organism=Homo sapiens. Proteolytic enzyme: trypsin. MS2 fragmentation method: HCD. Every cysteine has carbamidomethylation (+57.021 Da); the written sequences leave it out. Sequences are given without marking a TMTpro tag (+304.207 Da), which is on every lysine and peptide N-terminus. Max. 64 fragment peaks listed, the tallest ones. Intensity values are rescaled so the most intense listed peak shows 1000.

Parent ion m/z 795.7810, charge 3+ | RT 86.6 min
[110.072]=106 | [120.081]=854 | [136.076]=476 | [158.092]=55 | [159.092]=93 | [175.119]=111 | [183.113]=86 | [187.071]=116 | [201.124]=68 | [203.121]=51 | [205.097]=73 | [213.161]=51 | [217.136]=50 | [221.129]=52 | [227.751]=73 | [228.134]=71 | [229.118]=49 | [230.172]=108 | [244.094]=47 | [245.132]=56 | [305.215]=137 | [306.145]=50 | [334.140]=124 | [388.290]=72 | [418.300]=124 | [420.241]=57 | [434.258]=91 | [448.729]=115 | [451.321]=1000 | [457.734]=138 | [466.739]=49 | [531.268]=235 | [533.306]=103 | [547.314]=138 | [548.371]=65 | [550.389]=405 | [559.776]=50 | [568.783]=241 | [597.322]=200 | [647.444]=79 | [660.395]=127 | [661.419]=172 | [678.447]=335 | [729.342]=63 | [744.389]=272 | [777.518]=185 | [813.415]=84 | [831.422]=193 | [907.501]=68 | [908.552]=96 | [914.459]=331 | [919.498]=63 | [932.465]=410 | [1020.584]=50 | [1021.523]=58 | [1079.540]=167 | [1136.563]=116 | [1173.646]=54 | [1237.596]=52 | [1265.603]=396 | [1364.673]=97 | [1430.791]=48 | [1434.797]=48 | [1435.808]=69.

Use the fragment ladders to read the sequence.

The uncharged mass of the precursor at m/z 795.7810 (3+) is 2384.321 Da.

With water plus a proton (19.018) as the starting point, the y ladder from the C-terminus reads:
y1 451.321: +432.303 = K(+304.21)
y2 550.389: +99.068 = V
y3 678.447: +128.058 = Q
y4 777.518: +99.071 = V
y5 908.552: +131.034 = M
How far from the last y ion to MH+? 1476.78 = a gap that this step does not resolve

The b series goes from the N-terminus, and its starting value is a proton (1.007):
b1 434.258: +433.251 = E with the terminal +304.21
b2 597.322: +163.064 = Y
b3 744.389: +147.067 = F
b4 831.422: +87.033 = S
b5 932.465: +101.043 = T
b6 1079.540: +147.075 = F
b7 1136.563: +57.023 = G
b8 1265.603: +129.040 = E
b9 1364.673: +99.070 = V

From b 1364.673, y 908.552 and the neutral mass: 113.11 = L/I

EYFSTFGEVLMVQVK, calculated mass 2384.295 Da, is the peptide that was matched. The steps do not tell L from I, so the letters chosen there are not shown by the ladders.

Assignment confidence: 90%
Ions assigned:
| m/z | ion |
|---|---|
| 451.321 | y1 |
| 550.389 | y2 |
| 678.447 | y3 |
| 777.518 | y4 |
| 908.552 | y5 |
| 434.258 | b1 |
| 597.322 | b2 |
| 744.389 | b3 |
| 831.422 | b4 |
| 932.465 | b5 |
| 1079.540 | b6 |
| 1136.563 | b7 |
| 1265.603 | b8 |
| 1364.673 | b9 |
| 661.419 | y3-NH3 |
| 813.415 | b4-H2O |
| 914.459 | b5-H2O |
| 187.071 | internal GE |
| 201.124 | internal EV-CO |
| 205.097 | internal FG |
| 213.161 | internal VL |
| 217.136 | internal LM-CO |
| 228.134 | internal VQ |
| 229.118 | internal EV |
| 245.132 | internal LM |
| 306.145 | internal TFG |
| 334.140 | internal FGE |
| 120.081 | immonium F |
| 136.076 | immonium Y |
| 305.215 | intact tag |